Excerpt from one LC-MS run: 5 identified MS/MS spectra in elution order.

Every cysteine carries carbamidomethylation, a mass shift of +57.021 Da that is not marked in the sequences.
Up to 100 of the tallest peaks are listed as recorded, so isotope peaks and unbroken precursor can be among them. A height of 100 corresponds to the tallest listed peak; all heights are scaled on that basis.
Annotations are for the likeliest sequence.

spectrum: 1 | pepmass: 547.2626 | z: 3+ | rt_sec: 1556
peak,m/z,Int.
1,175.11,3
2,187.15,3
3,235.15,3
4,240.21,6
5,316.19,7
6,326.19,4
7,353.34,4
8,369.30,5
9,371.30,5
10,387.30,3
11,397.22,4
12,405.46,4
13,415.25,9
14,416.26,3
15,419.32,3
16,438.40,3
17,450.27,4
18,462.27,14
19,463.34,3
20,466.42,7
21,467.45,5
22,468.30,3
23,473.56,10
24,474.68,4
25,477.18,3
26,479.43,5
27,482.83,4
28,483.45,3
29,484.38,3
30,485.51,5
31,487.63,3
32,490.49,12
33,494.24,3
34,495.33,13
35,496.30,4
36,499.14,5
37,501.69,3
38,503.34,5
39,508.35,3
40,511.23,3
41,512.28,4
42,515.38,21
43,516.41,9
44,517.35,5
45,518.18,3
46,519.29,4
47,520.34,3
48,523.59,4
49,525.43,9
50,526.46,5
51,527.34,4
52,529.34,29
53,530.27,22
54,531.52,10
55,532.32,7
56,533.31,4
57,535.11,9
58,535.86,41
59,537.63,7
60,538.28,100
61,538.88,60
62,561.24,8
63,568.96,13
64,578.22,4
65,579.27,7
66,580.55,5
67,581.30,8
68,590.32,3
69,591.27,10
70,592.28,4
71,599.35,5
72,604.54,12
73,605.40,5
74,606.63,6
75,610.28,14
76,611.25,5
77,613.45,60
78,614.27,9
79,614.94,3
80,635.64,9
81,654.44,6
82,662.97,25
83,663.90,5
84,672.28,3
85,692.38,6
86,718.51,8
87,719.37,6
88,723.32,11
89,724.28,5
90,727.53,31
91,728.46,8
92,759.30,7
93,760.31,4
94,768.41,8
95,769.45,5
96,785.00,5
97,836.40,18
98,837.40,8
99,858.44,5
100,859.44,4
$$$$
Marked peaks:
m/z 175.11: y1 +R
m/z 462.27: y3 +WT
m/z 591.27: y4 +E
m/z 692.38: y5 +T
m/z 613.45: y9^2+
m/z 662.97: y10^2+ +V
m/z 727.53: y11^2+ +E
m/z 187.15: b2 +AD
m/z 316.19: b3 +E
m/z 415.25: b4 +V
m/z 578.22: b5 +Y
m/z 525.43: b9^2+
m/z 604.54: y9-H2O^2+
m/z 718.51: y11-H2O^2+
m/z 416.26: b4 13C
m/z 463.34: y3 13C
m/z 592.28: y4 13C
Match: ADEVYKNQTEWTR
ID confidence: firm
Competing matches: nothing close
Mods: none; Molecular formula: C71H106N20O25; Calculated mass: 1638.7638 Da; Error: +1.3 ppm; Cleavages seen: 8 of 12; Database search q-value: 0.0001; Order not shown by the fragments: A1-D2, K6-Q8, W11-T12

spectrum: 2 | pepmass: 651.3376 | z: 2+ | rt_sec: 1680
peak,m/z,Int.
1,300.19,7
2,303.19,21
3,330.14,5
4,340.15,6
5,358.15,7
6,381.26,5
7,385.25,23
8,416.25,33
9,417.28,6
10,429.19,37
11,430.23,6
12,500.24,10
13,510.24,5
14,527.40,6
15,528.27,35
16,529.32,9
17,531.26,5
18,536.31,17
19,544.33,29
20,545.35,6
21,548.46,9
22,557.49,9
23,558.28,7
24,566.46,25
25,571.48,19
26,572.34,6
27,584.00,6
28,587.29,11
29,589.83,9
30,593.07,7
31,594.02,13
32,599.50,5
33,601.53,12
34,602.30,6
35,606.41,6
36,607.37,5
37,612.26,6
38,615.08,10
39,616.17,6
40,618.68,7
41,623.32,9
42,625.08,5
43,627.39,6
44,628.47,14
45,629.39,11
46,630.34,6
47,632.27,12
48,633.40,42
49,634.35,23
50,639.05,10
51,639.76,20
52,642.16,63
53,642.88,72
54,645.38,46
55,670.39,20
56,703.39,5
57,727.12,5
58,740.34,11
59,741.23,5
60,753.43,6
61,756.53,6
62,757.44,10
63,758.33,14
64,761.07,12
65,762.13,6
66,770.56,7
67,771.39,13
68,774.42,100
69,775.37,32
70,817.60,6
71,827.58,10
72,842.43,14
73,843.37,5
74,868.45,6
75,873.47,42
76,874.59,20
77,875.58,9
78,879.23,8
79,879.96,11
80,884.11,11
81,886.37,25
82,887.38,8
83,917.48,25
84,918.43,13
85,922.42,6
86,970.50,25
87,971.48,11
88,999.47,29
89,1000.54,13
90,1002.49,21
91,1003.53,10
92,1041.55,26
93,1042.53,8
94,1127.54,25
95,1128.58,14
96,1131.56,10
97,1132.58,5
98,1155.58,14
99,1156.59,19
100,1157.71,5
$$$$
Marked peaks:
m/z 303.19: y2 +QR
m/z 416.25: y3 +L
m/z 544.33: y4 +Q
m/z 645.38: y5 +T
m/z 774.42: y6 +E
m/z 873.47: y7 +V
m/z 1002.49: y8 +E
m/z 1131.56: y9 +E
m/z 566.46: y9^2+
m/z 300.19: b3 +VAE
m/z 429.19: b4 +E
m/z 528.27: b5 +V
m/z 758.33: b7 +ET
m/z 886.37: b8 +Q
m/z 999.47: b9 +L
m/z 1127.54: b10 +Q
m/z 627.39: y5-H2O
m/z 510.24: b5-H2O
m/z 740.34: b7-H2O
m/z 868.45: b8-H2O
m/z 642.16: p-H2O^2+
m/z 417.28: y3 13C
m/z 430.23: b4 13C
m/z 529.32: b5 13C
m/z 545.35: y4 13C
m/z 741.23: b7-H2O 13C
m/z 775.37: y6 13C
m/z 874.59: y7 13C
m/z 887.38: b8 13C
m/z 1000.54: b9 13C
m/z 1003.53: y8 13C
m/z 1128.58: b10 13C
m/z 1132.58: y9 13C
Match: VAEEVETQLQR
ID confidence: firm
Competing matches: nothing close
Mods: none; Molecular formula: C54H92N16O21; Calculated mass: 1300.6623 Da; Error: -1.3 ppm; Cleavages seen: 9 of 10; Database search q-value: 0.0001; Order not shown by the fragments: V1-A2

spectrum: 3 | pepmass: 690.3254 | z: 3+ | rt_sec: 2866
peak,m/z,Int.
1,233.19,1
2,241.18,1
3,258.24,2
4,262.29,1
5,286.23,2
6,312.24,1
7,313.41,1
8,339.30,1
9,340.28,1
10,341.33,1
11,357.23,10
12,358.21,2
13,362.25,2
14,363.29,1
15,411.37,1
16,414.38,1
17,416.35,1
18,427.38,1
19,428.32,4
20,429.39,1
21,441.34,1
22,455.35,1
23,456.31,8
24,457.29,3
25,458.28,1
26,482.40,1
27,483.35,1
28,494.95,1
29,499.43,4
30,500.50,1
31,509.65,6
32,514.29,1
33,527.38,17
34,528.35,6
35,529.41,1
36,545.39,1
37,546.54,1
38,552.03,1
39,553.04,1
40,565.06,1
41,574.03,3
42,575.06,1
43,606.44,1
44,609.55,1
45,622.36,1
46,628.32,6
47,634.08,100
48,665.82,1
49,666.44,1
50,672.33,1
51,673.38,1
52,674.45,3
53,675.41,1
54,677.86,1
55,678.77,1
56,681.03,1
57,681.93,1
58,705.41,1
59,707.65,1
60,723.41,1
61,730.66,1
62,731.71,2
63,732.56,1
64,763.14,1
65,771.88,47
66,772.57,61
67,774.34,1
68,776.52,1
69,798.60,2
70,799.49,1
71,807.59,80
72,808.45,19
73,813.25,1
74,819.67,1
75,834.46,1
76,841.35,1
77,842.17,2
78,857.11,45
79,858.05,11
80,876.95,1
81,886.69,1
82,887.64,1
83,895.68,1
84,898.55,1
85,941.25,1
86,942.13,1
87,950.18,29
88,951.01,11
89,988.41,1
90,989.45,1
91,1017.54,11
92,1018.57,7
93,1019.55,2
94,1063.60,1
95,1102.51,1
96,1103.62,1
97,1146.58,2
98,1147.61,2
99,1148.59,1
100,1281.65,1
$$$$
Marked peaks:
m/z 771.88: y13^2+
m/z 807.59: y14^2+ +A
m/z 857.11: y15^2+ +V
m/z 950.18: y16^2+ +W
m/z 634.08: y16^3+
m/z 357.23: b3 +GIW
m/z 456.31: b4 +V
m/z 527.38: b5 +A
m/z 428.32: a4
m/z 499.43: a5
m/z 358.21: b3 13C
m/z 457.29: b4 13C
m/z 528.35: b5 13C
Match: GIWVAPDIDNPDYVHDDK
ID confidence: good
Competing matches: nothing close
Mods: none; Molecular formula: C93H133N23O31; Calculated mass: 2067.9538 Da; Error: +0.3 ppm; Cleavages seen: 4 of 17; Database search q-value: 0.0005; Order not shown by the fragments: G1-I2, P6-K18

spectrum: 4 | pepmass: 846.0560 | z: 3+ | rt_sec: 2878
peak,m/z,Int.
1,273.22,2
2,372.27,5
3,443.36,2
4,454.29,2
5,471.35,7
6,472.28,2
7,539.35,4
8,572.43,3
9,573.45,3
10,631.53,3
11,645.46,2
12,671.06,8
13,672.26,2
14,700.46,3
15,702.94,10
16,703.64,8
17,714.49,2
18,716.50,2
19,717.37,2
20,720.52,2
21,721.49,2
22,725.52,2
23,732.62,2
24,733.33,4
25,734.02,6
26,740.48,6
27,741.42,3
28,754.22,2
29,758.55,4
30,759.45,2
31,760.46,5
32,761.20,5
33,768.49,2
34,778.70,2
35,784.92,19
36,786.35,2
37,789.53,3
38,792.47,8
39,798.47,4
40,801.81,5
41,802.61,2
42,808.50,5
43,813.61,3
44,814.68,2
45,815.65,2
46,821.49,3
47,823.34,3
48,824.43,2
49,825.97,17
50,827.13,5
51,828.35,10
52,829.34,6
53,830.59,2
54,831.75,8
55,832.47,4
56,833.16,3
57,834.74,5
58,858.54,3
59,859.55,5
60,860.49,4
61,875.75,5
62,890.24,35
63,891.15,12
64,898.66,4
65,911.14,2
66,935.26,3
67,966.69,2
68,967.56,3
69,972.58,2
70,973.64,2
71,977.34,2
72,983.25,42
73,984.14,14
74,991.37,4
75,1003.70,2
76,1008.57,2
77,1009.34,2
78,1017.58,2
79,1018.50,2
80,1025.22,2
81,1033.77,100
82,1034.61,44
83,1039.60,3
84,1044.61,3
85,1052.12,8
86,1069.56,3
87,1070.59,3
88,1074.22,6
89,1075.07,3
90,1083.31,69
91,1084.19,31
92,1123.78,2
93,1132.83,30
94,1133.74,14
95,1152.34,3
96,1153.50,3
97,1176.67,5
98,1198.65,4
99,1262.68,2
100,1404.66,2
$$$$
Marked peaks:
m/z 1039.60: y10
m/z 1176.67: y11 +H
m/z 1404.66: y13 +PM
m/z 702.94: y13^2+
m/z 760.46: y14^2+ +D
m/z 890.24: y16^2+ +VC
m/z 983.25: y17^2+ +W
m/z 1033.77: y18^2+ +T
m/z 1083.31: y19^2+ +V
m/z 1132.83: y20^2+ +V
m/z 273.22: b3 +SGQ
m/z 372.27: b4 +V
m/z 471.35: b5 +V
m/z 572.43: b6 +T
m/z 758.55: b7 +W
m/z 1017.58: b9 +VC
m/z 825.97: b15-H2O^2+
m/z 792.47: y21-H2O^3+ or y21-NH3^3+
m/z 831.75: y15-H2O^2+ or y15-NH3^2+
m/z 472.28: b5 13C
m/z 759.45: b7 13C
Match: SGQVVTWVCDPMHGNTETVSGFK
ID confidence: good
Competing matches: nothing close
Mods: only the fixed ones; Molecular formula: C109H166N30O36S2; Calculated mass: 2535.1522 Da; Error: -2.4 ppm; Cleavages seen: 9 of 22; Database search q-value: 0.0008; Order not shown by the fragments: S1-Q3, V8-C9, P11-M12, G14-K23

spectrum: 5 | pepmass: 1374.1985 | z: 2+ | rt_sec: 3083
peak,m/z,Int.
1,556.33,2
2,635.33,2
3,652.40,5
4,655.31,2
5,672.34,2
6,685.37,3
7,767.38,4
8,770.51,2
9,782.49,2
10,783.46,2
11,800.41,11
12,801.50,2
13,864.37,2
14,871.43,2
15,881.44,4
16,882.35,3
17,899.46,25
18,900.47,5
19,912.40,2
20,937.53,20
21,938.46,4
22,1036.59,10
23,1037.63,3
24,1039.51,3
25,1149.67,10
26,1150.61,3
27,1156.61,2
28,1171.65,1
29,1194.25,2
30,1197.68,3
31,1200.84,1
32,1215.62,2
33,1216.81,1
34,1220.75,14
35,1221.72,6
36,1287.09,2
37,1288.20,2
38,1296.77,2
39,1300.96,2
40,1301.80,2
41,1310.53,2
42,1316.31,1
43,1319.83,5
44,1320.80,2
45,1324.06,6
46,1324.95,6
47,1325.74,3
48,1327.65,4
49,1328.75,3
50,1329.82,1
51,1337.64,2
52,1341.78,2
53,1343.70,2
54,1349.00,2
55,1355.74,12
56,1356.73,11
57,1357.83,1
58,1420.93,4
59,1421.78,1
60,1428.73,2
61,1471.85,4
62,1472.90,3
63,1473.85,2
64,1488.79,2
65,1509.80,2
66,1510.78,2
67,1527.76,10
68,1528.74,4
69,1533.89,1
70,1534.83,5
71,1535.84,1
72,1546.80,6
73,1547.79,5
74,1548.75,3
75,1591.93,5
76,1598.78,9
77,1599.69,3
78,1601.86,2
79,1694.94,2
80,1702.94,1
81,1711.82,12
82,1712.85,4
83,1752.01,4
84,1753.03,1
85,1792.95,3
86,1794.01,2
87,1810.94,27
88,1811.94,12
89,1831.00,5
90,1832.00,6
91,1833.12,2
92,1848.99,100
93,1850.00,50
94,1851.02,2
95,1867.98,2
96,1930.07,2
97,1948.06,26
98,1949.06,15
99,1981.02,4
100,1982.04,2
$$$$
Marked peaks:
m/z 652.40: y5
m/z 767.38: y6 +D
m/z 937.53: y8 +GL
m/z 1036.59: y9 +V
m/z 1149.67: y10 +L
m/z 1220.75: y11 +A
m/z 1319.83: y12 +V
m/z 1420.93: y13 +T
m/z 1534.83: y14 +N
m/z 1591.93: y15 +G
m/z 1752.01: y16 +C
m/z 1848.99: y17 +P
m/z 1948.06: y18 +V
m/z 556.33: b5
m/z 685.37: b6 +E
m/z 800.41: b7 +D
m/z 899.46: b8 +V
m/z 1156.61: b10 +PC
m/z 1327.65: b12 +GN
m/z 1428.73: b13 +T
m/z 1527.76: b14 +V
m/z 1598.78: b15 +A
m/z 1711.82: b16 +L
m/z 1810.94: b17 +V
m/z 1867.98: b18 +G
m/z 1981.02: b19 +L
m/z 1831.00: y17-H2O
m/z 782.49: b7-H2O
m/z 881.44: b8-H2O
m/z 1510.78: b14-NH3
m/z 1694.94: b16-NH3
m/z 1792.95: b17-H2O
m/z 871.43: a8
m/z 801.50: b7 13C
m/z 900.47: b8 13C
m/z 938.46: y8 13C
m/z 1037.63: y9 13C
m/z 1150.61: y10 13C
m/z 1221.72: y11 13C
m/z 1320.80: y12 13C
m/z 1328.75: b12 13C
m/z 1421.78: y13 13C
m/z 1528.74: b14 13C
m/z 1535.84: y14 13C
m/z 1599.69: b15 13C
m/z 1712.85: b16 13C
m/z 1753.03: y16 13C
m/z 1811.94: b17 13C
m/z 1850.00: y17 13C
m/z 1949.06: y18 13C
m/z 1982.04: b19 13C
Match: KQEAVEDVPCGNTVALVGLDQYITK
ID confidence: firm
Competing matches: nothing close
Mods: only the fixed ones; Molecular formula: C119H195N31O41S; Calculated mass: 2746.3847 Da; Error: -0.8 ppm; Cleavages seen: 16 of 24; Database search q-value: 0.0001; Order not shown by the fragments: K1-V5, Q21-K25

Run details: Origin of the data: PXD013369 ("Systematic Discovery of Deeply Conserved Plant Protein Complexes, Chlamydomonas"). The sample is from Chlamydomonas reinhardtii. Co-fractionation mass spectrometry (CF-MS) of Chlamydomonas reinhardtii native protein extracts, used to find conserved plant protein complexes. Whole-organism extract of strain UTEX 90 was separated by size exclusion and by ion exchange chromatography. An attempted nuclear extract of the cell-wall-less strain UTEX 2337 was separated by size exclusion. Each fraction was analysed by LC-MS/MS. Sample conditions: run type: fraction series; material: whole cells; fraction: 50. Digestion: trypsin. Fragmentation: CID. Fragments were measured at unit resolution, so match them within 0.5 m/z.